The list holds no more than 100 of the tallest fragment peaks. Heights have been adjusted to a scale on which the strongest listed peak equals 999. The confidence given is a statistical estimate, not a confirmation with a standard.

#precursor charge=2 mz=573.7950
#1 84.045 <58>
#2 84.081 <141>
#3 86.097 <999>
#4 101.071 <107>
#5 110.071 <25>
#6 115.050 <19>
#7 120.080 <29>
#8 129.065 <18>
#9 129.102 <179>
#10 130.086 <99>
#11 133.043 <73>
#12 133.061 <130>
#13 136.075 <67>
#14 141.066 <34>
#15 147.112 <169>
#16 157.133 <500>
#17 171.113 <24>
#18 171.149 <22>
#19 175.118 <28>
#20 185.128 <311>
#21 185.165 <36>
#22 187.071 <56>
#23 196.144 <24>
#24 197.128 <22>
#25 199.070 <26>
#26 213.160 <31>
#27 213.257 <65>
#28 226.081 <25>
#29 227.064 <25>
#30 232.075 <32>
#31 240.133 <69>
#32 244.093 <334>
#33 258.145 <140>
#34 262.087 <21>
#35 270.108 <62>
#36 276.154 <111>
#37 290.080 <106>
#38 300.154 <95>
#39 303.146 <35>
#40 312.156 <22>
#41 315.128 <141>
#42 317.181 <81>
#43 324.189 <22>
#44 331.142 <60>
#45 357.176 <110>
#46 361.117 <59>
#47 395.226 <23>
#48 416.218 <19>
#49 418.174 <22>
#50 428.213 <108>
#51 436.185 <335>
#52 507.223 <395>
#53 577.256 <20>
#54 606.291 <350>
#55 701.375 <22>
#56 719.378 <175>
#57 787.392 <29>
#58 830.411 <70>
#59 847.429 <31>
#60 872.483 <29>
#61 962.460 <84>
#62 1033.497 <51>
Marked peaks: none
Sequence: unknown
Precursor neutral mass: 1145.575 Da

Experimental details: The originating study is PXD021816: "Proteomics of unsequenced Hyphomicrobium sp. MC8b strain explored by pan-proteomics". Source species: Hyphomicrobium sp. MC8b. Sample conditions: strain: MC8b; material: cells; medium: mineral minimal medium; time: exponential phase; genome: PRJEB40967. The protein sample was treated with trypsin for digestion. The experiment used Q Exactive HF as its mass spectrometer.